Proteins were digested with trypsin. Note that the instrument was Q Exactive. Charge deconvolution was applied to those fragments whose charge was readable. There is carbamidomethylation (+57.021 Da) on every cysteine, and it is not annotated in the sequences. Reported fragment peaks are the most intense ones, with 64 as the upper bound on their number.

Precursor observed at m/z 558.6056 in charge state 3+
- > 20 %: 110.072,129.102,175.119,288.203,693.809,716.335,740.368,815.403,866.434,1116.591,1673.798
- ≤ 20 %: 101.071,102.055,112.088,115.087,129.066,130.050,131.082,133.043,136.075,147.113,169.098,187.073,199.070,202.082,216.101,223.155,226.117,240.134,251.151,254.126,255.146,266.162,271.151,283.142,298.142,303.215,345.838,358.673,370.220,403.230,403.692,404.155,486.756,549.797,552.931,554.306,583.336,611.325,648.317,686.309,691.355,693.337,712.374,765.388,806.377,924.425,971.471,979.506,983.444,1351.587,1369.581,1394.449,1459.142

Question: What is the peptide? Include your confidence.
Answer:
#1 NRVPSGEQDCKDIR | 0.99

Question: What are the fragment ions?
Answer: 101.07 -> imm. Q; 102.06 -> imm. E; 112.09 -> imm. R-NH3; 133.04 -> imm. C(cam); 175.12 -> y1; 254.13 -> b2-NH3; 266.16 -> y4²⁺; 271.15 -> b2; 288.20 -> y2; 370.22 -> b3; 403.23 -> y3; 403.69 -> y6²⁺; 552.93 -> p-NH3³⁺; 554.31 -> b5; 611.33 -> b6; 691.36 -> y5; 693.81 -> b12²⁺; 712.37 -> a7; 740.37 -> b7; 806.38 -> y6; 983.44 -> b9; 1369.58 -> b12-NH3; 1673.80 -> p

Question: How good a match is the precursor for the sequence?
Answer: The expected m/z is 558.6056, making the error -0.1 ppm.

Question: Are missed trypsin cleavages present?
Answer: No cut occurred after R2 and K11, so the count is 2.